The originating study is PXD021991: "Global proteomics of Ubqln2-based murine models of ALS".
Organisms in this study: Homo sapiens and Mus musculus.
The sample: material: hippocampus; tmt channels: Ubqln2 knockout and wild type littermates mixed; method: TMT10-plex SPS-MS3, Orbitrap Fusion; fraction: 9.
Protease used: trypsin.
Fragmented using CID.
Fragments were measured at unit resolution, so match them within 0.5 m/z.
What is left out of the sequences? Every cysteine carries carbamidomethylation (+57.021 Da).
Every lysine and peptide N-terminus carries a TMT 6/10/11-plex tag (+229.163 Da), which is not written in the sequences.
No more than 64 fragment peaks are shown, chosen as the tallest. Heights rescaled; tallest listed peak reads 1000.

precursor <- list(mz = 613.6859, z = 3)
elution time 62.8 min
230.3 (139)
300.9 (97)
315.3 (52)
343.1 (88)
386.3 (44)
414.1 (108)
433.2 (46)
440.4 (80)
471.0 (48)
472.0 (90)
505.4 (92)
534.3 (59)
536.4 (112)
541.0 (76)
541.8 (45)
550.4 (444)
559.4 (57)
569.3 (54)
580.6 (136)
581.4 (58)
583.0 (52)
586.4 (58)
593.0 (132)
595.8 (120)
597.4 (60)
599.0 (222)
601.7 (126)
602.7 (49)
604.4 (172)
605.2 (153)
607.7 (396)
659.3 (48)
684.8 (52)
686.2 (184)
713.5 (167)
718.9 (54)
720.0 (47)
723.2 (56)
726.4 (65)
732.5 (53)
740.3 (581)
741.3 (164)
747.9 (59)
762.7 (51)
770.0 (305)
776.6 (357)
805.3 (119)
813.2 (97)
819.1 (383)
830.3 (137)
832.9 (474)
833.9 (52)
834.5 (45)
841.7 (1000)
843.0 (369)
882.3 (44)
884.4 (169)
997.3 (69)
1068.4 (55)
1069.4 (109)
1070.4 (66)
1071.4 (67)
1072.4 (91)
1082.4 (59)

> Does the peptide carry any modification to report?
No modification to report.

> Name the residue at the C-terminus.
That is arginine (R).

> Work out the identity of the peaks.
a2 (386.3); b2 (414.1); y10²⁺ (505.4); b9²⁺ (550.4); y6-NH3 (569.3); y6 (586.4); b10²⁺ (599.0); p-H2O³⁺ (607.7); b5 (659.3); y15²⁺ (713.5); y8 (740.3); y8 M+1 (741.3); b14²⁺ (747.9); y16²⁺ (770.0); b15²⁺ (776.6); b7 (830.3); b16²⁺ (832.9)

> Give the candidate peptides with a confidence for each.
ALGTSGNLRPGPSGGLR, almost certain

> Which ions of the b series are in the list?
b2, b5, b7, b9, b10, b14, b15 and b16.

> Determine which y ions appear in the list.
y6, y8, y10, y15 and y16.

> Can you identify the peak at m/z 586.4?
The ion observed at m/z 586.4 is y6. It represents the last 6 residues (PSGGLR), charge 1+.

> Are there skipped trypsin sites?
None.